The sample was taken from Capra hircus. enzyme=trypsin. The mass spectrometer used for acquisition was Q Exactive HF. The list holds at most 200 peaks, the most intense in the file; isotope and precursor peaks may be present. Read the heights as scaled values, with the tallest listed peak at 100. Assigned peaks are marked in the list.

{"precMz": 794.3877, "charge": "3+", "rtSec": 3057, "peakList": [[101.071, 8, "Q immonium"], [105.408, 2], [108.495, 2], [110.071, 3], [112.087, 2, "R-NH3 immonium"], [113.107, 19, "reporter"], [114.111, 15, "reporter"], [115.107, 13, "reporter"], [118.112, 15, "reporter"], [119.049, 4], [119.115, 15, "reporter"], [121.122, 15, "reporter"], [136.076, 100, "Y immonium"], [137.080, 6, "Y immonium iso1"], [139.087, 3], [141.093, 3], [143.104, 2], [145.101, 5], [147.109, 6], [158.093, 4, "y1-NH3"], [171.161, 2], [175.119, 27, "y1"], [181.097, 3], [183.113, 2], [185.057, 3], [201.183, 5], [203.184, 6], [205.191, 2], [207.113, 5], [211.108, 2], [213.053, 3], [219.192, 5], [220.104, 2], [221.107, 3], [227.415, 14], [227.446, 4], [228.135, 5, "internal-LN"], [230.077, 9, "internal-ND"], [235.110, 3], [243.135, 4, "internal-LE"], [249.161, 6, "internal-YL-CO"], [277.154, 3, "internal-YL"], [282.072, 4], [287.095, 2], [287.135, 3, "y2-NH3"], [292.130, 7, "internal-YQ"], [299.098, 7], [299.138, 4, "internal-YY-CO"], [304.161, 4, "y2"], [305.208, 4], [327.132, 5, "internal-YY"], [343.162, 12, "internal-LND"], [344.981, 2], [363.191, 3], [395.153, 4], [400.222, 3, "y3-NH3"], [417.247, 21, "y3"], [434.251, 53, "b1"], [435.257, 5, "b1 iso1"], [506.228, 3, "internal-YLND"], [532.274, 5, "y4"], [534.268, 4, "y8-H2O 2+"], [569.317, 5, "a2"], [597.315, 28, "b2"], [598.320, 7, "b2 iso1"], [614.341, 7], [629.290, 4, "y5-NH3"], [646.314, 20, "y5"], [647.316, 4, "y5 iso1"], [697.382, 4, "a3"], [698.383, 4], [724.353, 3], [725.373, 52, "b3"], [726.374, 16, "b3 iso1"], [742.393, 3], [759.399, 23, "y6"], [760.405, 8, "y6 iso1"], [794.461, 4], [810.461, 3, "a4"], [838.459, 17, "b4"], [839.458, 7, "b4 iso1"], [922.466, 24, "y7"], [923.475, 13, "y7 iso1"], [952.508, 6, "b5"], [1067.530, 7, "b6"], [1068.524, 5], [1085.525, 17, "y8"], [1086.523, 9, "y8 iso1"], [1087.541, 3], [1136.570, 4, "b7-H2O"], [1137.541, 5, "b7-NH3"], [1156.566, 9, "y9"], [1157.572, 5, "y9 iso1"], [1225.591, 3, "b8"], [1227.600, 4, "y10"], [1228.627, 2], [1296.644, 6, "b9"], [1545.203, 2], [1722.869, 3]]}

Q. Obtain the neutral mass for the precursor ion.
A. Result 2380.141 Da; calc: (m/z − 1.00728) × 3.

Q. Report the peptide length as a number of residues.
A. 17 residues in total.

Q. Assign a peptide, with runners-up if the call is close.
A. [+304.2054]-EYQLNDSAAYYLNDLER (99%)